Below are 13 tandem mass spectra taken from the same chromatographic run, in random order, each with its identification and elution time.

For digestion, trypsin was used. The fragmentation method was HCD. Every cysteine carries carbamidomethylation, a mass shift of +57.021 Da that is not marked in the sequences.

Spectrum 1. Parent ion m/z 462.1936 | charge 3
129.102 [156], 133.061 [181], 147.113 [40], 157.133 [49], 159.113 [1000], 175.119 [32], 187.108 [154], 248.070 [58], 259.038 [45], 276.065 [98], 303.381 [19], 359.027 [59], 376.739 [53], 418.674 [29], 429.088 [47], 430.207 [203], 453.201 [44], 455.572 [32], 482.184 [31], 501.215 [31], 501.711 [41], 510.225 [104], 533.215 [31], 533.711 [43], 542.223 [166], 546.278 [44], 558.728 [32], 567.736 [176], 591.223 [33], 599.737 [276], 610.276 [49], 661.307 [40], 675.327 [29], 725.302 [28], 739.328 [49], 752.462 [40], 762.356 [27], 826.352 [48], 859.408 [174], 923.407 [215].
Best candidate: SVDCPTDKCM(+15.99)R
Confidence: 99%
Fragment assignments:
159.113  a2
175.119  y1
187.108  b2
248.070  int. DC-CO
276.065  int. DC
453.201  y7-H2O^2+
482.184  y3
510.225  y8-CH4SO^2+
533.215  y8-H2O^2+
533.711  y8-NH3^2+
542.223  y8^2+
546.278  y4-CH4SO
567.736  y9-CH4SO^2+
591.223  y9-NH3^2+
599.737  y9^2+
610.276  y4
661.307  y5-CH4SO
725.302  y5
762.356  y6-CH4SO
826.352  y6
859.408  y7-CH4SO
923.407  y7
RT (min): 2.2

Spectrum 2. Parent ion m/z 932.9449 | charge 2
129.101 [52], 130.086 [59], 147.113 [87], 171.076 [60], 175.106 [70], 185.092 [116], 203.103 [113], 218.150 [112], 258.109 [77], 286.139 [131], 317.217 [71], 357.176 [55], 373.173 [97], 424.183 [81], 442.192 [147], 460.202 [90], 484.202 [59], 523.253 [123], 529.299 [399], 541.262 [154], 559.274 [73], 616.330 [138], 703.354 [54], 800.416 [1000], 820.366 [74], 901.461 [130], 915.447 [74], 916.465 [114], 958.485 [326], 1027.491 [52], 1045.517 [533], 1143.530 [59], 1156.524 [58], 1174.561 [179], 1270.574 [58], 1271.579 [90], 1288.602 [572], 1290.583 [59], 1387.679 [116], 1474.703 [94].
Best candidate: TTTSSVNESGTPSSPDVAK
Confidence: 99%
Fragment assignments:
129.101  y1-H2O
130.086  y1-NH3
147.113  y1
175.106  a2
185.092  b2-H2O
203.103  b2
218.150  y2
286.139  b3-H2O
317.217  y3
373.173  b4-H2O
460.202  b5-H2O
484.202  int. PSSPD
529.299  y5
559.274  b6-H2O
616.330  y6
800.416  y8
820.366  b8
901.461  y9
958.485  y10
1045.517  y11
1174.561  y12
1271.579  y13-NH3
1288.602  y13
1387.679  y14
1474.703  y15
RT (min): 15.5

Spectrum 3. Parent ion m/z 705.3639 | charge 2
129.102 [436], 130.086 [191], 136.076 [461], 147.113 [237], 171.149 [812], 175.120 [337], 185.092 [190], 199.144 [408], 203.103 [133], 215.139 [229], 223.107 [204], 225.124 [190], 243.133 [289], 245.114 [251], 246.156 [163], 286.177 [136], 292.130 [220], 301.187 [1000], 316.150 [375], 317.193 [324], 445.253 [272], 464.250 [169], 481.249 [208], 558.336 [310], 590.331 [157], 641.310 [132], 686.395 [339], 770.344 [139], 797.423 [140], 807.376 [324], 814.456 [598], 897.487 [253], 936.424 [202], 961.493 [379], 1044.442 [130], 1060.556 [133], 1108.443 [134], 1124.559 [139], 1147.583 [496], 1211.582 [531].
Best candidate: VVSYM(+15.99)QQLQAAR
Confidence: 99%
Fragment assignments:
136.076  immonium Y
171.149  a2
175.120  y1
199.144  b2
246.156  y2
286.177  b3
317.193  y3
445.253  y4
481.249  y8^2+
558.336  y5
686.395  y6
797.423  y7-NH3
814.456  y7
897.487  y8-CH4SO
961.493  y8
1060.556  y9-CH4SO
1124.559  y9
1147.583  y10-CH4SO
1211.582  y10
RT (min): 21.3

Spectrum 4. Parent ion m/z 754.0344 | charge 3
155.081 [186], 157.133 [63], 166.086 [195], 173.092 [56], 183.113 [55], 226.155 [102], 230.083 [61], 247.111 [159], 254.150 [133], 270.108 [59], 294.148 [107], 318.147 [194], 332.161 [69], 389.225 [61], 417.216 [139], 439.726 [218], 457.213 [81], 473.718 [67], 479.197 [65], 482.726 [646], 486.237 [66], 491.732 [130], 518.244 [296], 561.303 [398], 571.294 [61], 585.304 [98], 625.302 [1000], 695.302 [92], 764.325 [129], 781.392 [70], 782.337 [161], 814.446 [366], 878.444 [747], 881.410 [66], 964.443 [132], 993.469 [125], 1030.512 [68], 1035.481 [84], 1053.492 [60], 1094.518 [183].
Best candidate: VM(+15.99)AVYDSVTAITDPGVPAYM(+15.99)K
Confidence: 99%
Fragment assignments:
155.081  int. PG
173.092  int. TA
183.113  b2-CH4SO
247.111  b2
254.150  b3-CH4SO
270.108  int. DPG
294.148  y2
318.147  b3
332.161  int. PAY
417.216  b4
439.726  y8^2+
457.213  y3
479.197  int. PAYM(+15.99)
561.303  y5-CH4SO
585.304  int. PGVPAY
625.302  y5
695.302  b6
764.325  b7-H2O
781.392  y7
782.337  b7
814.446  y8-CH4SO
878.444  y8
881.410  b8
964.443  b9-H2O
993.469  y9
1035.481  b10-H2O
1053.492  b10
1094.518  y10
RT (min): 53.3

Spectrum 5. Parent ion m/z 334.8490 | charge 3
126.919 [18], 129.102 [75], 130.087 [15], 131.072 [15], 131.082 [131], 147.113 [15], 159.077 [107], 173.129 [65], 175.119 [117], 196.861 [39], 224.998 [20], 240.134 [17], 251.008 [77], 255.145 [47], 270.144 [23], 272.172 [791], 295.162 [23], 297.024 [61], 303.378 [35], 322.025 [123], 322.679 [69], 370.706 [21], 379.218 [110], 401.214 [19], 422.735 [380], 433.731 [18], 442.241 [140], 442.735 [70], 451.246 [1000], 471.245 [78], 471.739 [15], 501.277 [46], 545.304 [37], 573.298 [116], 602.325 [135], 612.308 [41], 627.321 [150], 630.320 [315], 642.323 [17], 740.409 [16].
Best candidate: TGSLSREPR
Confidence: 99%
Fragment assignments:
131.082  a2
159.077  b2
175.119  y1
255.145  y2-NH3
272.172  y2
322.679  y5^2+
370.706  y6-NH3^2+
379.218  y6^2+
401.214  y3
422.735  y7^2+
442.241  y8-H2O^2+
442.735  y8-NH3^2+
451.246  y8^2+
602.325  b6
627.321  y5-NH3
740.409  y6-NH3
RT (min): 1.7

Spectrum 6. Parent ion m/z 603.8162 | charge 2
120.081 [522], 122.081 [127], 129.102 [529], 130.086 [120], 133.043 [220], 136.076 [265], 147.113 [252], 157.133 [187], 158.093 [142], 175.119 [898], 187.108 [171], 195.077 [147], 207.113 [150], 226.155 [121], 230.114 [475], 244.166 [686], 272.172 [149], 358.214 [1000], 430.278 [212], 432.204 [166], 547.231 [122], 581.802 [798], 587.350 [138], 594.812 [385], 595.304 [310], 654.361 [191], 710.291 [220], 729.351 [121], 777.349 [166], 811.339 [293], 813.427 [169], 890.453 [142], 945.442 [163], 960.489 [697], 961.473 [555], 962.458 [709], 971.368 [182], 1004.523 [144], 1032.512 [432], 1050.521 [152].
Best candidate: TQFDRELAAR
Confidence: 99%
Fragment assignments:
120.081  immonium F
158.093  y1-NH3
175.119  y1
230.114  b2
358.214  y6^2+
430.278  y4
594.812  parent-H2O^2+
595.304  parent-NH3^2+
777.349  b6
813.427  y7-NH3
960.489  y8-NH3
961.473  b8
1004.523  a9
1032.512  b9
RT (min): 15.1

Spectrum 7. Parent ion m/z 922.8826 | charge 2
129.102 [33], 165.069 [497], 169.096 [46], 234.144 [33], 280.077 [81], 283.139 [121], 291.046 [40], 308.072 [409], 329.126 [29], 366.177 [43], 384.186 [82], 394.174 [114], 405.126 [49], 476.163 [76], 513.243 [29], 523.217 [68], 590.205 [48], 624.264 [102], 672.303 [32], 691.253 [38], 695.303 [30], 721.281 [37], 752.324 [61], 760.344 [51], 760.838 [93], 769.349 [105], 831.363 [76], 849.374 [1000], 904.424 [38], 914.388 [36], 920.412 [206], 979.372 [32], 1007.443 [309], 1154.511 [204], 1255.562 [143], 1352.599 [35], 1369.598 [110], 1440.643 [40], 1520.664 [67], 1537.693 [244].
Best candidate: M(+15.99)CPANTFSAPGATECSK
Confidence: 99%
Fragment assignments:
129.102  y1-H2O
169.096  int. PA
234.144  y2
280.077  a2
283.139  int. PAN
308.072  b2
329.126  int. CPA
384.186  int. PANT
394.174  y3
405.126  b3
476.163  b4
523.217  y4
590.205  b5
624.264  y5
691.253  b6
695.303  y6
752.324  y7
760.344  y15-H2O^2+
760.838  y15-NH3^2+
769.349  y15^2+
831.363  y8-H2O
849.374  y8
920.412  y9
1007.443  y10
1154.511  y11
1255.562  y12
1369.598  y13
1440.643  y14
1520.664  y15-NH3
1537.693  y15
RT (min): 21.1

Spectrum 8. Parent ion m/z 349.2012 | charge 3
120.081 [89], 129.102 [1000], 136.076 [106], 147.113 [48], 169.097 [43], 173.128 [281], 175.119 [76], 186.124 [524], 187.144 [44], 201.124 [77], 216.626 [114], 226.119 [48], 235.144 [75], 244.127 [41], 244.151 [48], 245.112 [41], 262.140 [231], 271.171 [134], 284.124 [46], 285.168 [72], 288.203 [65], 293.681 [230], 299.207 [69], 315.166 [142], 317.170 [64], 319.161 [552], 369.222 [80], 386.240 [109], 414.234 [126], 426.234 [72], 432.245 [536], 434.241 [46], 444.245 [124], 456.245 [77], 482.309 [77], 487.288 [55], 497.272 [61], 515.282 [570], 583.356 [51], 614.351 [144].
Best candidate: SLKDAVLGKD
Confidence: 99%
Fragment assignments:
173.128  a2
186.124  int. GK
201.124  b2
216.626  y4^2+
244.127  y2-H2O
245.112  y2-NH3
262.140  y2
299.207  int. LGK
315.166  int. KDA
319.161  y3
414.234  y4-H2O
426.234  b4-H2O
432.245  y4
444.245  b4
487.288  a5
497.272  b5-H2O
515.282  b5
614.351  b6
RT (min): 19.4

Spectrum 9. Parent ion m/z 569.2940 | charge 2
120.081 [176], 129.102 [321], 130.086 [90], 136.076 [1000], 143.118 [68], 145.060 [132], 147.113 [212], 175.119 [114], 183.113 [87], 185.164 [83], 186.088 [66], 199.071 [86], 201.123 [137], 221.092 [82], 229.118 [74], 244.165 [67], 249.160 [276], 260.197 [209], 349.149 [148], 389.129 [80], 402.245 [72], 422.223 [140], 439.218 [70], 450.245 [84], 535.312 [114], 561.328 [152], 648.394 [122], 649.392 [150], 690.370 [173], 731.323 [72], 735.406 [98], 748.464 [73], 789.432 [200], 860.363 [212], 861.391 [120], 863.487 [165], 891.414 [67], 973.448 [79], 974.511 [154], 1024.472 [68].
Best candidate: YGQVESVDIK
Confidence: 99%
Fragment assignments:
129.102  y1-H2O
130.086  y1-NH3
136.076  immonium Y
147.113  y1
186.088  int. GQ
201.123  int. VE-CO
221.092  b2
229.118  int. VE
260.197  y2
349.149  b3
450.245  y8-H2O^2+
561.328  y5
690.370  y6
789.432  y7
974.511  y9
RT (min): 22.1

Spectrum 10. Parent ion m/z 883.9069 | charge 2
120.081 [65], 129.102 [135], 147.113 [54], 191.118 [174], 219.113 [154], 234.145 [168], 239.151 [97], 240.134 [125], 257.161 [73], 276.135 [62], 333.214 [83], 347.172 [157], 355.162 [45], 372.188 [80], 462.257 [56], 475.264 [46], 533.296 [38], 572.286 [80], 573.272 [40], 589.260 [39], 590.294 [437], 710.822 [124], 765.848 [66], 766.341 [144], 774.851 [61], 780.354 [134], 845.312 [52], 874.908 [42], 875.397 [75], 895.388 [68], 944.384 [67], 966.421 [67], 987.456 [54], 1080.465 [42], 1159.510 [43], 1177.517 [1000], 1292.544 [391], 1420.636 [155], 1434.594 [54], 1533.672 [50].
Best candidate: AFQKDPNADCSAEVSK
Confidence: 99%
Fragment assignments:
120.081  immonium F
129.102  y1-H2O
147.113  y1
191.118  a2
219.113  b2
234.145  y2
257.161  int. QK
276.135  int. FQ
333.214  y3
347.172  b3
372.188  int. QKD
462.257  y4
475.264  b4
533.296  y5
572.286  b5-H2O
573.272  b5-NH3
589.260  y11^2+
590.294  b5
710.822  y13^2+
765.848  y14-H2O^2+
766.341  y14-NH3^2+
774.851  y14^2+
780.354  y7
874.908  parent-H2O^2+
875.397  parent-NH3^2+
895.388  y8
966.421  y9
987.456  b9
1080.465  y10
1159.510  y11-H2O
1177.517  y11
1292.544  y12
1420.636  y13
1434.594  b13
1533.672  b14
RT (min): 9.1

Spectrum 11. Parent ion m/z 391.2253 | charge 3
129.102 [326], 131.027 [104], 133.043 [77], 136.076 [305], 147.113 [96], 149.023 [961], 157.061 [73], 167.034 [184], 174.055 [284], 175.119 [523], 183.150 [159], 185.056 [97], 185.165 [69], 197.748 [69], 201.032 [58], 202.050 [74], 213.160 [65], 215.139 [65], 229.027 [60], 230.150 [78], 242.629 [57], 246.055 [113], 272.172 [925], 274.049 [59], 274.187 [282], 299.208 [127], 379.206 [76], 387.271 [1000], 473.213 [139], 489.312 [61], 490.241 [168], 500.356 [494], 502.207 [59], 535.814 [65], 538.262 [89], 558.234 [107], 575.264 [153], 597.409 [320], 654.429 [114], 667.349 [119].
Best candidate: TKQCGPILVR
Confidence: 99%
Fragment assignments:
133.043  immonium C(cam)
175.119  y1
230.150  b2
274.187  y2
299.208  y5^2+
387.271  y3
500.356  y4
535.814  y9^2+
558.234  b5-NH3
575.264  b5
597.409  y5
654.429  y6
RT (min): 12.2

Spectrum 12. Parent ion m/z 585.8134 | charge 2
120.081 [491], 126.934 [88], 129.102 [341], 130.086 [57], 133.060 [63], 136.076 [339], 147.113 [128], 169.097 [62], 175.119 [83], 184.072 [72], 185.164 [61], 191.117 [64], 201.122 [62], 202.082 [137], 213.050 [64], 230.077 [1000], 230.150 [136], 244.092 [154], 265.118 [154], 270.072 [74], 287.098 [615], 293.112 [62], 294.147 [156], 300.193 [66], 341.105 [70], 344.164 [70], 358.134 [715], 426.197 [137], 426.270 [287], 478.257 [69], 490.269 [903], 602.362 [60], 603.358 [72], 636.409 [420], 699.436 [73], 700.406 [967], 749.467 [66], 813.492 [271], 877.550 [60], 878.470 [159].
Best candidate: NDGALPLPVM(+15.99)K
Confidence: 99%
Fragment assignments:
129.102  y1-H2O
130.086  y1-NH3
147.113  y1
202.082  a2
213.050  b2-NH3
230.077  b2
230.150  y2-CH4SO
244.092  int. DGA
270.072  b3-NH3
287.098  b3
294.147  y2
341.105  b4-NH3
344.164  int. PVM(+15.99)
358.134  b4
426.270  y4-CH4SO
490.269  y4
603.358  y5
636.409  y6-CH4SO
700.406  y6
813.492  y7
877.550  y9-CH4SO
RT (min): 34.9

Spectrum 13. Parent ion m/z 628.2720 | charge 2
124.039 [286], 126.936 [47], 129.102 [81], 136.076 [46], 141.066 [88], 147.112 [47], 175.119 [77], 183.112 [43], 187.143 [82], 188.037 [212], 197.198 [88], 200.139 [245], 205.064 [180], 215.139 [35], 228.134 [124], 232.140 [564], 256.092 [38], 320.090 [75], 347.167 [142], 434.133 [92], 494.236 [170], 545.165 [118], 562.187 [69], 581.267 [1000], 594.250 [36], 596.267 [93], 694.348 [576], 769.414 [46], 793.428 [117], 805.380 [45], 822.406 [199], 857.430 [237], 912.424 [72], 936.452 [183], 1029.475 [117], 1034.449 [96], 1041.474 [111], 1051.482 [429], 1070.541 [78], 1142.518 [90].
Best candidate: GM(+15.99)DNQISFDGR
Confidence: 99%
Fragment assignments:
141.066  b2-CH4SO
175.119  y1
205.064  b2
232.140  y2
256.092  b3-CH4SO
320.090  b3
347.167  y3
434.133  b4
494.236  y4
545.165  b5-NH3
562.187  b5
581.267  y5
694.348  y6
805.380  y7-NH3
822.406  y7
936.452  y8
1034.449  y9-NH3
1051.482  y9
RT (min): 21.3